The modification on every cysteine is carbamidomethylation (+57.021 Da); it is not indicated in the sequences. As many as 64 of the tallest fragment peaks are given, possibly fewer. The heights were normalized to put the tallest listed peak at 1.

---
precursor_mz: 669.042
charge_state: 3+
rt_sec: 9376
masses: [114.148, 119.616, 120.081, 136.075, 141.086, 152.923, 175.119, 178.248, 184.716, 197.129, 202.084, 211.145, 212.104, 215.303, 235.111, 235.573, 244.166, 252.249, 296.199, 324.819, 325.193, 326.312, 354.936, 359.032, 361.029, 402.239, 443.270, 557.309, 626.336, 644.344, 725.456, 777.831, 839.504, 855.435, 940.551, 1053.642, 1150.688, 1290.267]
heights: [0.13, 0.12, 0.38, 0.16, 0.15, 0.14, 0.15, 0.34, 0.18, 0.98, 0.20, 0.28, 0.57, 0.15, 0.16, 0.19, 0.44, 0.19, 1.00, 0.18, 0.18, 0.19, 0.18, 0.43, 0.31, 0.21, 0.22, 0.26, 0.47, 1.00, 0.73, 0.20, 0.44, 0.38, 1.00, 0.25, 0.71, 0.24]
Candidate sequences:
#1 (+26)-LGVFNSPNPLTNPLLSAPK 0.90
Monoisotopic mass: 2004.1044 Da
Cleavages seen: 12 of 18
Species: Caenorhabditis elegans
Stretches of unproven order: L1-G2, P7-N8, P13-L15, S16-A17, P18-K19
Peak labels: 120.081 [immonium F]; 197.129 [b2]; 202.084 [internal NS]; 211.145 [internal PL]; 212.104 [internal PN]; 244.166 [y2]; 296.199 [b3]; 402.239 [y4]; 443.270 [b4]; 557.309 [b5]; 626.336 [b6-18]; 644.344 [b6]; 725.456 [y7]; 839.504 [y8]; 855.435 [b8]; 940.551 [y9]; 1053.642 [y10]; 1150.688 [y11]

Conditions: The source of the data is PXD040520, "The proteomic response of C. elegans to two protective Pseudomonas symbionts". Sampled organism(s): Caenorhabditis elegans. Experimental condition: material: whole body; genotype: wild type; treatment: Pseudomonas lurida MYb11; time: 12 h post L4 (young adult); medium: peptone-free medium plates. The protease used was trypsin. Recorded with HCD fragmentation (instrument: Orbitrap Fusion Lumos).